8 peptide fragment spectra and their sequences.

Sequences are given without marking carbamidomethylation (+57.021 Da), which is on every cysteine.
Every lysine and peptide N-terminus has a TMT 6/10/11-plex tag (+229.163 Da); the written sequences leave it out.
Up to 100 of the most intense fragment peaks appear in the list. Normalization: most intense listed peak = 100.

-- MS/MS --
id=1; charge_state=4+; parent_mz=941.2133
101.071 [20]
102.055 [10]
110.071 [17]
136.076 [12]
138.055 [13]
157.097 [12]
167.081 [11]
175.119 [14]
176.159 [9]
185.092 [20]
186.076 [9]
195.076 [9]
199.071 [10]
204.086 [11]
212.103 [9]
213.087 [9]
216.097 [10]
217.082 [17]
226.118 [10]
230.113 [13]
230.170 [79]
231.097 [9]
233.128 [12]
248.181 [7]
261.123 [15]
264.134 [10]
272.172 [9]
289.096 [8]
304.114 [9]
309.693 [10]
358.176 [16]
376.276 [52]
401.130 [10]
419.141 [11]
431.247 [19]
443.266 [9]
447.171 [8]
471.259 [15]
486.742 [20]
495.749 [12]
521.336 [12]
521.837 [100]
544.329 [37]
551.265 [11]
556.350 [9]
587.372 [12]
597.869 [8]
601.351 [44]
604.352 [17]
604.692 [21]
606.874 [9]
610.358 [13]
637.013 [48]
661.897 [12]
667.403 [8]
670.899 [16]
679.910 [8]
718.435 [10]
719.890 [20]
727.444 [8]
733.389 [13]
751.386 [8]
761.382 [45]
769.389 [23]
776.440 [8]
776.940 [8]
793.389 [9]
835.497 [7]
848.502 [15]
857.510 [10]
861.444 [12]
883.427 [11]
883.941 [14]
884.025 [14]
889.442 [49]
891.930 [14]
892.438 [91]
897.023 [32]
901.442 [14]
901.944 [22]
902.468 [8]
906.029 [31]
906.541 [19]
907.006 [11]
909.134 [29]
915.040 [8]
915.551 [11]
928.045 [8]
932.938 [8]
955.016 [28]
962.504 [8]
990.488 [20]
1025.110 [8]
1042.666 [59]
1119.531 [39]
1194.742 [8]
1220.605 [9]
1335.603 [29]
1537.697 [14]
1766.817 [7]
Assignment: GGSLGCQTETDSDTQSPPYLGATS[+79.9663]PPKDK [good, 95%]
Elemental formula: C148[13C]12H257N37[15N]3O59PS | Precursor error: +3.4 ppm | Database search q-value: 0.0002 | From protein: Protein piccolo (Pclo, Q9JKS6) | Organism: Rattus norvegicus
Fragment assignments: [(101.071, "immonium Q"), (102.055, "immonium E"), (136.076, "immonium Y"), (212.103, "internal GAT-H2O"), (230.113, "internal GAT"), (230.170, "whole tag"), (304.114, "internal TDS"), (358.176, "internal PPY"), (376.276, "y1"), (419.141, "internal TDSD"), (431.247, "b3"), (447.171, "internal TETD"), (471.259, "internal PPYL"), (521.837, "y5++"), (544.329, "b4"), (556.350, "y6-H3PO4++"), (601.351, "b5"), (606.874, "y7-H3PO4++"), (637.013, "y13+++"), (667.403, "internal PPKD"), (670.899, "y9-H3PO4++"), (719.890, "y9++"), (727.444, "y10-H3PO4++"), (733.389, "a6"), (761.382, "b6"), (861.444, "a7"), (889.442, "b7"), (906.029, "y13-H3PO4++"), (955.016, "y13++"), (990.488, "b8"), (1042.666, "y5"), (1119.531, "b9"), (1335.603, "b11")]

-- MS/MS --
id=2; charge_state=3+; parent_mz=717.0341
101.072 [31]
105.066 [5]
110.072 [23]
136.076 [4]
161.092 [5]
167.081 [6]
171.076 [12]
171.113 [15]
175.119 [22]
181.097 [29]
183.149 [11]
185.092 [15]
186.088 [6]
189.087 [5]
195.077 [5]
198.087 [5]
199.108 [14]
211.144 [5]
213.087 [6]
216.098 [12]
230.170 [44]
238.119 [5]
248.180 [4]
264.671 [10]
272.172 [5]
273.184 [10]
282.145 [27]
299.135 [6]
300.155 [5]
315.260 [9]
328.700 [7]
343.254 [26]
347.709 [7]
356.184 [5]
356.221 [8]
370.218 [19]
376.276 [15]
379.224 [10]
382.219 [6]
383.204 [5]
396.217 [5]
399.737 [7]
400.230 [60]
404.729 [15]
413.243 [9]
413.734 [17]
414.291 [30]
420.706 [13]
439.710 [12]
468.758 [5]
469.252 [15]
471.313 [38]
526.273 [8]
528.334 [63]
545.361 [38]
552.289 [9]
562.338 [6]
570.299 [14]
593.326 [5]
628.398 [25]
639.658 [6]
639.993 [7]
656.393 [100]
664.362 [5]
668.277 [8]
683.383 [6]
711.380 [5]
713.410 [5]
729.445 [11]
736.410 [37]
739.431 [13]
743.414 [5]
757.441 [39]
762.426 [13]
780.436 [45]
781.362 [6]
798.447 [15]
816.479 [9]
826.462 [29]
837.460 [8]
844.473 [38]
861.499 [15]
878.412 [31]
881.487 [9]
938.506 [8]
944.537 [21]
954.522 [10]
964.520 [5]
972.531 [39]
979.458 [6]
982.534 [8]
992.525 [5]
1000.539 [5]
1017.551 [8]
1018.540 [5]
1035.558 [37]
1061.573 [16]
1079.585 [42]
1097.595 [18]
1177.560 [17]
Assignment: LAGGQTSQPTTPLTS[+79.9663]PQR [firm, 98%]
Elemental formula: C85[13C]4H151N25[15N]O33P | Precursor error: +1.2 ppm | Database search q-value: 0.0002
Fragment assignments: [(101.072, "immonium Q"), (161.092, "internal TS-CO"), (171.076, "internal TS-H2O"), (171.113, "internal PT-CO"), (175.119, "y1"), (181.097, "internal PT-H2O"), (183.149, "internal PL-CO"), (186.088, "internal GQ"), (189.087, "internal TS"), (198.087, "internal SQ-H2O"), (199.108, "internal PT"), (211.144, "internal PL"), (216.098, "internal SQ"), (230.170, "whole tag"), (282.145, "internal PTT-H2O"), (300.155, "internal PTT"), (315.260, "a1"), (343.254, "b1"), (382.219, "y3-H2O"), (383.204, "y3-NH3"), (400.230, "y3"), (414.291, "b2"), (439.710, "y7++"), (469.252, "y4-H3PO4"), (471.313, "b3"), (528.334, "b4"), (570.299, "y5-H3PO4"), (628.398, "a5"), (656.393, "b5"), (668.277, "y5"), (683.383, "y6-H3PO4"), (729.445, "a6"), (739.431, "b6-H2O"), (757.441, "b6"), (780.436, "y7-H3PO4"), (781.362, "y6"), (816.479, "a7"), (826.462, "b7-H2O"), (844.473, "b7"), (878.412, "y7"), (881.487, "y8-H3PO4"), (944.537, "a8"), (954.522, "b8-H2O"), (972.531, "b8"), (979.458, "y8"), (982.534, "y9-H3PO4"), (1079.585, "y10-H3PO4"), (1177.560, "y10")]

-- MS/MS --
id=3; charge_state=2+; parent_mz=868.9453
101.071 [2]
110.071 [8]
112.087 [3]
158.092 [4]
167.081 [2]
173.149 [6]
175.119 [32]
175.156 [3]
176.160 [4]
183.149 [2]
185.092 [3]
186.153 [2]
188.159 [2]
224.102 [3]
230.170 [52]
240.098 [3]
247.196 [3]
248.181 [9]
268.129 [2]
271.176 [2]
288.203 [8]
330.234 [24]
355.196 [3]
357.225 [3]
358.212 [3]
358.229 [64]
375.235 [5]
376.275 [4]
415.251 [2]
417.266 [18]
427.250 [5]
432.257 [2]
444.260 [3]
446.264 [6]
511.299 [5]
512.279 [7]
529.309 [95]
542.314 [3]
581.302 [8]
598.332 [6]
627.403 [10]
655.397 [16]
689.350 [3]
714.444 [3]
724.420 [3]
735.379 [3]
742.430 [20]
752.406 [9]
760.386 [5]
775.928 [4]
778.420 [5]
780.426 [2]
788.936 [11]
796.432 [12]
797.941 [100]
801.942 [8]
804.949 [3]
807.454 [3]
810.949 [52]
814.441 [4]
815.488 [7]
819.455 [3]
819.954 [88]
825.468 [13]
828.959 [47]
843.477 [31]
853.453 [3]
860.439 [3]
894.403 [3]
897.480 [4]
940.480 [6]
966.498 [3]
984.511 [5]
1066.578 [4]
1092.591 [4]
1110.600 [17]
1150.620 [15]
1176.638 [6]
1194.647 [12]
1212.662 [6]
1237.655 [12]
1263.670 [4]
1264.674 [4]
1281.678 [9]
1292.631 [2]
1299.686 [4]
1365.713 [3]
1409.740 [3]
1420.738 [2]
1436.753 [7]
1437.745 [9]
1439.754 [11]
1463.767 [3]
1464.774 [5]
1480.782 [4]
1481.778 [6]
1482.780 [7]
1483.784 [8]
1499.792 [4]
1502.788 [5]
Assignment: QSPISTPTS[+79.9663]PGSLR [firm, 99%]
Elemental formula: C68[13C]4H123N19[15N]O27P | Precursor error: +3.0 ppm | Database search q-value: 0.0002 | From protein: Neuronal migration protein doublecortin (Dcx, Q9ESI7) | Organism: Rattus norvegicus
Fragment assignments: [(101.071, "immonium Q"), (112.087, "immonium R-NH3"), (158.092, "y1-NH3"), (167.081, "internal SP-H2O"), (175.119, "y1"), (185.092, "internal SP"), (230.170, "whole tag"), (271.176, "y2-NH3"), (288.203, "y2"), (330.234, "a1"), (355.196, "internal PGSL"), (357.225, "y3-H2O"), (358.212, "y3-NH3"), (358.229, "b1"), (375.235, "y3"), (417.266, "a2"), (427.250, "b2-H2O"), (432.257, "y4"), (511.299, "y5-H2O"), (512.279, "y5-NH3"), (529.309, "y5"), (542.314, "b3"), (598.332, "y6-H3PO4"), (627.403, "a4"), (655.397, "b4"), (724.420, "b5-H2O"), (742.430, "b5"), (796.432, "y8-H3PO4"), (815.488, "a6"), (819.954, "precursor-H3PO4++"), (825.468, "b6-H2O"), (843.477, "b6"), (894.403, "y8"), (897.480, "y9-H3PO4"), (984.511, "y10-H3PO4"), (1110.600, "b9-H3PO4"), (1194.647, "y12-H3PO4"), (1264.674, "b11-H3PO4"), (1281.678, "y13-H3PO4"), (1292.631, "y12")]

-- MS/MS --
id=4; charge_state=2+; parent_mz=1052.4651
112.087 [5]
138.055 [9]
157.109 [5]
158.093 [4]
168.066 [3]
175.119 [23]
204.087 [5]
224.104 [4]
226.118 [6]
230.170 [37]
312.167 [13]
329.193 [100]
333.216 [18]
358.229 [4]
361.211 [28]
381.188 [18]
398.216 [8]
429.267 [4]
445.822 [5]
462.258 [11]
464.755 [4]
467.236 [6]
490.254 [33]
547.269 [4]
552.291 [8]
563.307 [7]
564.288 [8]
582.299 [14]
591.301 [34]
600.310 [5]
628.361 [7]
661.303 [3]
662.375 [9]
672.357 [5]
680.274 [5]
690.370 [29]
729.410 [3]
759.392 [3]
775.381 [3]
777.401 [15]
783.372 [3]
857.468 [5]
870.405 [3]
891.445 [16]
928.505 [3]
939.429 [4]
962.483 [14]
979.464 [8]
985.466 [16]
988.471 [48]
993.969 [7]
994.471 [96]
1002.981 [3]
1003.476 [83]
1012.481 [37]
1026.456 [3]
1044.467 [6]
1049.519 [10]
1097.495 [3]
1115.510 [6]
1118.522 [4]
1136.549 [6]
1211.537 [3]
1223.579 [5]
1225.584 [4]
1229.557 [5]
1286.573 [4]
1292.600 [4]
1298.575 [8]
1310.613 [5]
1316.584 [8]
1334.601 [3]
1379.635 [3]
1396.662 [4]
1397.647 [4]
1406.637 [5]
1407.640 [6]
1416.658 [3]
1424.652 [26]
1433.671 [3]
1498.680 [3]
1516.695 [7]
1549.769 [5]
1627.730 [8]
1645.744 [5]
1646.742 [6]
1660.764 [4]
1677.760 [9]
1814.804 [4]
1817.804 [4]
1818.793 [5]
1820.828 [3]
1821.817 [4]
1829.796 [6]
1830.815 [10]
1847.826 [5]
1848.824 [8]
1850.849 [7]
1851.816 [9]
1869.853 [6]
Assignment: METVSNASSSSNPSS[+79.9663]PGR [firm, 98%]
Elemental formula: C77[13C]4H136N24[15N]O36PS | Precursor error: +0.7 ppm
Fragment assignments: [(112.087, "immonium R-NH3"), (157.109, "y1-H2O"), (158.093, "y1-NH3"), (175.119, "y1"), (230.170, "whole tag"), (312.167, "y3-NH3"), (329.193, "y3"), (333.216, "a1"), (361.211, "b1"), (398.216, "y4-H3PO4"), (462.258, "a2"), (490.254, "b2"), (563.307, "a3"), (582.299, "y6-H3PO4"), (591.301, "b3"), (662.375, "a4"), (672.357, "b4-H2O"), (680.274, "y6"), (690.370, "b4"), (759.392, "b5-H2O"), (777.401, "b5"), (783.372, "y8-H3PO4"), (870.405, "y9-H3PO4"), (891.445, "b6"), (962.483, "b7"), (1003.476, "precursor-H3PO4++"), (1044.467, "y11-H3PO4"), (1049.519, "b8"), (1115.510, "y12-H3PO4"), (1136.549, "b9"), (1223.579, "b10"), (1229.557, "y13-H3PO4"), (1292.600, "b11-H2O"), (1310.613, "b11"), (1316.584, "y14-H3PO4"), (1396.662, "a12"), (1406.637, "b12-H2O"), (1407.640, "b12-H2O M+1"), (1424.652, "b12"), (1516.695, "y16-H3PO4"), (1645.744, "y17-H3PO4"), (1646.742, "y17-H3PO4 M+1"), (1677.760, "b15-H3PO4")]

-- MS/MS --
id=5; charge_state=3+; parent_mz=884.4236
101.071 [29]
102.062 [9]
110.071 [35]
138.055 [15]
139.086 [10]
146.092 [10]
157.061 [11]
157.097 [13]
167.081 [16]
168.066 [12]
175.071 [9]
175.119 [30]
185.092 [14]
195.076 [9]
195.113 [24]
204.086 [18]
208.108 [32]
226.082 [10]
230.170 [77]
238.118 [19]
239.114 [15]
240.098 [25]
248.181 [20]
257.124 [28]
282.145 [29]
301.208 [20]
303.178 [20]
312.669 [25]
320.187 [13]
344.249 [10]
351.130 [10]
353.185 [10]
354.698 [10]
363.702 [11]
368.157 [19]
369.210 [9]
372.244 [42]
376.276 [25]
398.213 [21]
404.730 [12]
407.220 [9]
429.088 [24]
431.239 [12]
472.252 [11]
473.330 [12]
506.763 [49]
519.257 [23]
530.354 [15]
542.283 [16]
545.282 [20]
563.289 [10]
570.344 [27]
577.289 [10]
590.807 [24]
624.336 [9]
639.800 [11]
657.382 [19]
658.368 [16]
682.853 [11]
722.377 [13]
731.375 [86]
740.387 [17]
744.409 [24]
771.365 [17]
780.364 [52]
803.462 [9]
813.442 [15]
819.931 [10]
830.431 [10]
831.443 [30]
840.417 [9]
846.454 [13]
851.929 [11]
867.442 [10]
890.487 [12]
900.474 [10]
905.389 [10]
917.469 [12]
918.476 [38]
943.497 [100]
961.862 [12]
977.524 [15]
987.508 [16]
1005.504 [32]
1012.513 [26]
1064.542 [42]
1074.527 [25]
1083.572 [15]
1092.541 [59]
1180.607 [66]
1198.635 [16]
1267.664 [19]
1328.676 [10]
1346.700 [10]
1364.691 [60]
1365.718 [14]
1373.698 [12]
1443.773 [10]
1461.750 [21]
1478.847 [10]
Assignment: AAPTSSSSSSPPSPAS[+79.9663]PTSLNQGAR [firm, 99%]
Elemental formula: C103[13C]4H177N31[15N]O44P | Precursor error: +1.9 ppm | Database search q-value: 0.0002 | From protein: Enhancer trap locus 4 (Etl4, A0A8I6GEH8) | Organism: Rattus norvegicus
Fragment assignments: [(101.071, "immonium Q"), (157.061, "internal SS-H2O"), (157.097, "internal SP-CO"), (167.081, "internal SP-H2O"), (175.071, "internal SS"), (175.119, "y1"), (185.092, "internal SP"), (195.113, "internal PP"), (230.170, "whole tag"), (257.124, "internal QGA"), (282.145, "internal SPP"), (301.208, "b1"), (303.178, "y3"), (344.249, "a2"), (353.185, "internal PSPA"), (372.244, "b2"), (431.239, "y4"), (472.252, "y9++"), (506.763, "y10-H3PO4++"), (542.283, "y11-H3PO4++"), (545.282, "y5"), (570.344, "b4"), (590.807, "y12-H3PO4++"), (639.800, "y12++"), (657.382, "b5"), (658.368, "y6"), (682.853, "y14-H3PO4++"), (731.375, "y15-H3PO4++"), (744.409, "b6"), (771.365, "y15-H2O++"), (780.364, "y15++"), (813.442, "b7-H2O"), (831.443, "b7"), (846.454, "y8"), (900.474, "b8-H2O"), (918.476, "b8"), (943.497, "y9"), (987.508, "b9-H2O"), (1005.504, "b9"), (1012.513, "y10-H3PO4"), (1064.542, "a10"), (1074.527, "b10-H2O"), (1083.572, "y11-H3PO4"), (1092.541, "b10"), (1180.607, "y12-H3PO4"), (1267.664, "y13-H3PO4"), (1364.691, "y14-H3PO4"), (1373.698, "b13"), (1461.750, "y15-H3PO4")]

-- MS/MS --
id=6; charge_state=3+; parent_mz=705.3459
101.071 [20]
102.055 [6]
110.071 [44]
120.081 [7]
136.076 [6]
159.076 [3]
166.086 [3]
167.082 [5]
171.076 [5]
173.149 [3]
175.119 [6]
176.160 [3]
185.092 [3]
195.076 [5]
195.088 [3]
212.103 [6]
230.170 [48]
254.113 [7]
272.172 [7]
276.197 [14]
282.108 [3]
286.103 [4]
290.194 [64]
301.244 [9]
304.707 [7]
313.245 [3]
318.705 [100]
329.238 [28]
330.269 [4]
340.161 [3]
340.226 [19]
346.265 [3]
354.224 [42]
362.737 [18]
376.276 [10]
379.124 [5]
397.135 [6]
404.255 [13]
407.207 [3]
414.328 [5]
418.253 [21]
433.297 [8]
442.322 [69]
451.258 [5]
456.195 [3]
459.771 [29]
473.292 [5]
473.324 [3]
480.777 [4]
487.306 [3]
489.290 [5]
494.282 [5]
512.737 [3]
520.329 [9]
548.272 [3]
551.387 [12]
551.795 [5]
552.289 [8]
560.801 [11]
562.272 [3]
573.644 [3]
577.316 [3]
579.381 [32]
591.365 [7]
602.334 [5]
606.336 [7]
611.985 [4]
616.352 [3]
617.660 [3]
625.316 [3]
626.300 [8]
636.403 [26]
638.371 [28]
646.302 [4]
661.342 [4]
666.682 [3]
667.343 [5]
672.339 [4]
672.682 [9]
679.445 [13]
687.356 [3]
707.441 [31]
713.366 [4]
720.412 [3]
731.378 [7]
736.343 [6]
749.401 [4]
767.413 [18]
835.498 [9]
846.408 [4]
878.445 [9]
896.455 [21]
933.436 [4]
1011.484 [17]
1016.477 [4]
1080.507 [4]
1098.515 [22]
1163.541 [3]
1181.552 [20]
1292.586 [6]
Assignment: VLHGAQT[+79.9663]SDEEKDF [good, 95%]
Elemental formula: C83[13C]8H143N20[15N]2O33P | Precursor error: +1.1 ppm | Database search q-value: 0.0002 | From protein: SRA stem-loop-interacting RNA-binding protein, mitochondrial (Slirp, D4A4W6) | Organism: Rattus norvegicus
Fragment assignments: [(101.071, "immonium Q"), (102.055, "immonium E"), (110.071, "immonium H"), (120.081, "immonium F"), (166.086, "y1"), (195.088, "internal HG"), (230.170, "whole tag"), (290.194, "b3++"), (301.244, "a1"), (318.705, "b4++"), (329.238, "b1"), (354.224, "b5++"), (414.328, "a2"), (418.253, "b6++"), (442.322, "b2"), (459.771, "b7-H3PO4++"), (473.292, "internal KD"), (487.306, "internal EK"), (551.387, "a3"), (560.801, "b9-H3PO4++"), (579.381, "b3"), (602.334, "internal EKD"), (616.352, "internal EEK"), (625.316, "b10-H3PO4++"), (636.403, "b4"), (638.371, "y3"), (672.682, "precursor-H3PO4+++"), (679.445, "a5"), (707.441, "b5"), (731.378, "internal DEEK"), (749.401, "y4-H2O"), (767.413, "y4"), (835.498, "b6"), (878.445, "y5-H2O"), (896.455, "y5"), (1011.484, "y6"), (1080.507, "y7-H2O"), (1098.515, "y7"), (1181.552, "y8-H3PO4")]

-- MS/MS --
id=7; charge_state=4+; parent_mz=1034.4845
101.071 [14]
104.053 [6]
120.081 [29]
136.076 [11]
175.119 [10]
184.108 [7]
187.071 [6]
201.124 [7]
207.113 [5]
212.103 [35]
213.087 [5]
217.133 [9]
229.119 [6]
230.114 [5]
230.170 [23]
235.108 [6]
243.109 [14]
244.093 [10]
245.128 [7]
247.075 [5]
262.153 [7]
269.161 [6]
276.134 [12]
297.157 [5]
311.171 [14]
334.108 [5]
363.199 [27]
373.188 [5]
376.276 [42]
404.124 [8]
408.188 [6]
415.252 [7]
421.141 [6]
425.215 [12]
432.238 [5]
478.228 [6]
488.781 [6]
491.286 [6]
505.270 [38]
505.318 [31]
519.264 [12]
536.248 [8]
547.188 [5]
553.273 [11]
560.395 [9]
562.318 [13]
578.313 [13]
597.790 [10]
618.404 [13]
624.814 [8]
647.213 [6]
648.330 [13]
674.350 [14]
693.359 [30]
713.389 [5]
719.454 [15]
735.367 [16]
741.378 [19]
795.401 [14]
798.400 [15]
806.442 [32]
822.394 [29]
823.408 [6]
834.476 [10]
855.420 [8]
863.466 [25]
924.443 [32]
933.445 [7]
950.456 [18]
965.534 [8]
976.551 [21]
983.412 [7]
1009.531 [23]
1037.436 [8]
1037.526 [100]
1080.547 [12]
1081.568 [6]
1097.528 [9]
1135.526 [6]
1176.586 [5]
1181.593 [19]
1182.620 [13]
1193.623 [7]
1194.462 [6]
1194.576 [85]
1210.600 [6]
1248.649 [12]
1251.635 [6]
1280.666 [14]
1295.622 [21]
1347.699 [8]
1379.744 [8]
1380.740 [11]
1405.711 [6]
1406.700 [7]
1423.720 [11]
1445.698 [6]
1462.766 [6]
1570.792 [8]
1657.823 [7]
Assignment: GQYYGGS[+79.9663]LPNVNQIGSSSMDLSFQTPFQSSGLDTSR [firm, 99%]
Elemental formula: C172[13C]4H270N46[15N]O64PS | Precursor error: +5.0 ppm | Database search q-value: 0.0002 | From protein: CREB-regulated transcription coactivator 1 (Crtc1, Q157S1) | Organism: Rattus norvegicus
Fragment assignments: [(101.071, "immonium Q"), (104.053, "immonium M"), (120.081, "immonium F"), (136.076, "immonium Y"), (175.119, "y1"), (230.170, "whole tag"), (245.128, "y2-NH3"), (262.153, "y2"), (311.171, "internal PNV"), (334.108, "internal SMD"), (363.199, "y3"), (373.188, "internal PFQ"), (415.252, "b2"), (421.141, "internal SSMD"), (425.215, "internal PNVN"), (478.228, "y4"), (553.273, "internal PNVNQ"), (578.313, "b3"), (597.790, "y11++"), (648.330, "y6"), (735.367, "y7"), (741.378, "b4"), (798.400, "b5"), (822.394, "y8"), (855.420, "b6"), (924.443, "b7-H3PO4"), (950.456, "y9"), (1037.526, "b8-H3PO4"), (1097.528, "y10"), (1194.576, "y11"), (1295.622, "y12"), (1347.699, "b11-H3PO4")]

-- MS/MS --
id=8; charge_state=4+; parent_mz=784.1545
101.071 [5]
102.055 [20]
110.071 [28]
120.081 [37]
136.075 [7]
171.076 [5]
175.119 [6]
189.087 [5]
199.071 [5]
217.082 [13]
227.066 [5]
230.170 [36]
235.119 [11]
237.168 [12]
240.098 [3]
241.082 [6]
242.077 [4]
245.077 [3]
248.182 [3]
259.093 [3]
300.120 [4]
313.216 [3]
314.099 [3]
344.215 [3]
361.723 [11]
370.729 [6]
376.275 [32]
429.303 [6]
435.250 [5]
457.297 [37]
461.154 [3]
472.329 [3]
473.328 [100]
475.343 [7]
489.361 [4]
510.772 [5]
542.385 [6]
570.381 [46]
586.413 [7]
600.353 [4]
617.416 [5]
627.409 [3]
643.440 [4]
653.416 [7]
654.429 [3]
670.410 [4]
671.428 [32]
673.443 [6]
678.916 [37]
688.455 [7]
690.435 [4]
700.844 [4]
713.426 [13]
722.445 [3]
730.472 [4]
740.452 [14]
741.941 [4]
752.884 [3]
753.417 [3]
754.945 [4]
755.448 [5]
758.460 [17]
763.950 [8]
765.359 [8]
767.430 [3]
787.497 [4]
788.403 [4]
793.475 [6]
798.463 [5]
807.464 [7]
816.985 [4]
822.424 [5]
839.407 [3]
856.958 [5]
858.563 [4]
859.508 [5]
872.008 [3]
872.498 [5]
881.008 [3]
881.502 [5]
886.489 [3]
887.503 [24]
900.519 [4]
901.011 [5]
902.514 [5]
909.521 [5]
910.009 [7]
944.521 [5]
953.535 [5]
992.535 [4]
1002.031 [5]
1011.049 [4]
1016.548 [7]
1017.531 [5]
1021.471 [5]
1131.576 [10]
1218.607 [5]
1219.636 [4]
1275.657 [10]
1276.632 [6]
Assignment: GGLLTSEEDSGFSTS[+79.9663]PKDNSLPK [firm, 98%]
Elemental formula: C124[13C]12H221N29[15N]3O49P | Precursor error: +1.7 ppm
Fragment assignments: [(102.055, "immonium E"), (120.081, "immonium F"), (171.076, "internal TS-H2O"), (189.087, "internal TS"), (199.071, "internal SE-H2O"), (217.082, "internal SE"), (227.066, "internal ED-H2O"), (230.170, "whole tag"), (237.168, "y2++"), (241.082, "internal EE-H2O"), (245.077, "internal ED"), (259.093, "internal EE"), (344.215, "b2"), (376.275, "y1"), (429.303, "a3"), (457.297, "b3"), (461.154, "internal SEED"), (473.328, "y2"), (542.385, "a4"), (570.381, "b4"), (586.413, "y3"), (653.416, "b5-H2O"), (671.428, "b5"), (673.443, "y4"), (678.916, "y8++"), (713.426, "y9-H3PO4++"), (740.452, "b6-H2O"), (753.417, "y9-H2O++"), (758.460, "b6"), (763.950, "y10-H3PO4++"), (807.464, "y11-H3PO4++"), (859.508, "a7"), (881.008, "y12-H3PO4++"), (881.502, "y12-H3PO4++ M+1"), (887.503, "b7"), (902.514, "y6"), (1016.548, "b8"), (1131.576, "b9"), (1218.607, "b10")]

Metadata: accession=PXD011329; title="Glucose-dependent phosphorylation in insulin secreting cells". Organism of origin: Rattus norvegicus. Cleavage enzyme: trypsin. The data come from LTQ Orbitrap Elite.